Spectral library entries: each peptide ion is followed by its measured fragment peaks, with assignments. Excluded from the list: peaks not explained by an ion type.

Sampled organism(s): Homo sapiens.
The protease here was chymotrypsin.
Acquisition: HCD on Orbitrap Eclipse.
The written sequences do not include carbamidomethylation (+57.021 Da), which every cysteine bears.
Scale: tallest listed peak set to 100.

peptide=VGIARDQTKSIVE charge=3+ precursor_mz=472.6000
129.102		100 <a2>
130.050		27 <y1-H2O>
148.060		67 <y1>
157.097		23 <b2>
247.129		44 <y2>
519.787		35 <b10-H2O²⁺>
528.792		40 <b10²⁺>
529.297		47 <b10²⁺ M+1>
573.809		22 <y10²⁺>
630.348		24 <y11²⁺>
658.861		74 <y12²⁺>
How sure: high